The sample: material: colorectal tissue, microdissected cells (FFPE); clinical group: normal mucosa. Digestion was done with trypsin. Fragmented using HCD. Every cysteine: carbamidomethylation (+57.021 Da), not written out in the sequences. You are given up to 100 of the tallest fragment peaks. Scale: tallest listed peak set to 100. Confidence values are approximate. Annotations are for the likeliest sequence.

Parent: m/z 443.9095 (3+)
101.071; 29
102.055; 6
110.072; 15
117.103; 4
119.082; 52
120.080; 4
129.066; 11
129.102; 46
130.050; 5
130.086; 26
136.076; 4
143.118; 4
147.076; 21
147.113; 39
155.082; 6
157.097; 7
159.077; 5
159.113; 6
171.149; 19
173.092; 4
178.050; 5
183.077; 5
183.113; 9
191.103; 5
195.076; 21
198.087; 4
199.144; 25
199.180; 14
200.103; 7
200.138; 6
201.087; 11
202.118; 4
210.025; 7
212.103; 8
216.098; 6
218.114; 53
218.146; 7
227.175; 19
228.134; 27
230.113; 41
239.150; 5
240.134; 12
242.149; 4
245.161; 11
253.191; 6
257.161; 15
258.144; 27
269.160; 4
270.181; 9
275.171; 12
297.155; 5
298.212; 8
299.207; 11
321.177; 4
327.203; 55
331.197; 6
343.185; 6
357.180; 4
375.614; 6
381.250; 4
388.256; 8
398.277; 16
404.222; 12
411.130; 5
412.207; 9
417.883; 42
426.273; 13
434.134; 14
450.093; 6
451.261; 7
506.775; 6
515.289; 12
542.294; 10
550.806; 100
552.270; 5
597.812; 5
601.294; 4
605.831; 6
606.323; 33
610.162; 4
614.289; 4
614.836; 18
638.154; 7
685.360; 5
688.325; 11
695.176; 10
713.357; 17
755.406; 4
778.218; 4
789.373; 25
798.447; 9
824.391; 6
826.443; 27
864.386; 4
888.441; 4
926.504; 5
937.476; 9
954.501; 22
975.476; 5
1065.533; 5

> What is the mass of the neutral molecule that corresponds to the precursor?
1328.707 Da [(m/z − 1.00728) × 3].

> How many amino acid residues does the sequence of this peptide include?
Peptide length = 11 residues.

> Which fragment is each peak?
ion	m/z
y(1) +K	147.113
y(2) +Q	275.171
y(3) +I	388.256
y(7)^2+	451.261
y(8)^2+ +Q	515.289
y(9)^2+ +A	550.806
y(10)^2+ +Q	614.836
b(2) +TQ	230.113
y(1)-18	129.102
y(1)-17	130.086
y(2)-18	257.161
y(2)-17	258.144
y(8)-17^2+	506.775
y(9)-17^2+	542.294
y(10)-18^2+	605.831
y(10)-17^2+	606.323
b(2)-18	212.103
a(2)	202.118
immonium Q	101.071
immonium E	102.055

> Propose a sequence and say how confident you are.
TQAQEREVIQK (prob. 0.99)